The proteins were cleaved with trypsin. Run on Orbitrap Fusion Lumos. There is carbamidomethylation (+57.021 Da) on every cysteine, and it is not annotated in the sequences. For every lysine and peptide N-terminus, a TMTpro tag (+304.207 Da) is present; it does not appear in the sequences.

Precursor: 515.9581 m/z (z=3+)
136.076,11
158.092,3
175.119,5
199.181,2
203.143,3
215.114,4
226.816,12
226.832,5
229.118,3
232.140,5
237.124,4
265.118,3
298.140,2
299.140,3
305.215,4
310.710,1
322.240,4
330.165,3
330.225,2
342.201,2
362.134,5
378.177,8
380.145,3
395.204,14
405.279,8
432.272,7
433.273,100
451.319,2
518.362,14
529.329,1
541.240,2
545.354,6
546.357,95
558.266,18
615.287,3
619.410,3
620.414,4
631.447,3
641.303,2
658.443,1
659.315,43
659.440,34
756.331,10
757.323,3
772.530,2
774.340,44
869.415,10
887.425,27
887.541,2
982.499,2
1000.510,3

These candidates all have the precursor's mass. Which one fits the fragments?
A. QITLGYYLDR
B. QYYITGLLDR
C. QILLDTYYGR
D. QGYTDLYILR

C

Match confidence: 99%
Annotated peaks: 136.076 is Imm-Y; 158.092 is y1-NH3; 175.119 is y1; 215.114 is y2-NH3; 229.118 is internal LD; 232.140 is y2; 237.124 is internal TY-CO; 265.118 is internal TY; 305.215 is cleaved tag; 330.165 is internal LDT; 342.201 is internal LLD; 362.134 is internal DTY-H2O; 378.177 is y3-NH3; 380.145 is internal DTY; 395.204 is y3; 405.279 is a1; 433.273 is b1; 518.362 is a2; 529.329 is b2-NH3; 541.240 is y4-NH3; 546.357 is b2; 558.266 is y4; 631.447 is a3; 641.303 is y5-H2O; 659.315 is y5; 659.440 is b3; 756.331 is y6-H2O; 772.530 is b4; 774.340 is y6; 869.415 is y7-H2O; 887.425 is y7; 982.499 is y8-H2O; 1000.510 is y8